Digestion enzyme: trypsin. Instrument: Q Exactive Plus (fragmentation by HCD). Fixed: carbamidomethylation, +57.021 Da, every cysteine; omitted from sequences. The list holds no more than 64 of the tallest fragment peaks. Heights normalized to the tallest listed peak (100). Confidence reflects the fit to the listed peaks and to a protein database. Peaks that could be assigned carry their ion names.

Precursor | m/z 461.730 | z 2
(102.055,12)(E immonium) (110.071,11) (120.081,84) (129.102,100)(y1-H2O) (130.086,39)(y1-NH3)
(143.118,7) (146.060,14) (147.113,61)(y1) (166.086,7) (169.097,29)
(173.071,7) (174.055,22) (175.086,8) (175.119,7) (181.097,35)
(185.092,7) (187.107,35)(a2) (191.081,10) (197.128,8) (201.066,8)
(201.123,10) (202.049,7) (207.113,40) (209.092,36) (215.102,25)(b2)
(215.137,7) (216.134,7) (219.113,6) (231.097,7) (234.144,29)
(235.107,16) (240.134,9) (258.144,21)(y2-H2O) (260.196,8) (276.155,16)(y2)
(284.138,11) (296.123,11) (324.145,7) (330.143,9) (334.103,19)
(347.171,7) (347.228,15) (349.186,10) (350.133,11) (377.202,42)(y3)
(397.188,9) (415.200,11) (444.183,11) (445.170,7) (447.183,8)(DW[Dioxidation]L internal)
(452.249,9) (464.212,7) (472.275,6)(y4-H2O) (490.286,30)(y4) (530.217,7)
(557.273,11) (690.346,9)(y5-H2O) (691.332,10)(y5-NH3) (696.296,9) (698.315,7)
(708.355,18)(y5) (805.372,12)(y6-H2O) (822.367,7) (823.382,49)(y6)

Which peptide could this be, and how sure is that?
VDW[Dioxidation]LTEK [0.90]

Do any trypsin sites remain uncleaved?
The peptide contains none.

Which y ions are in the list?
y1, y2, y3, y4, y5 and y6.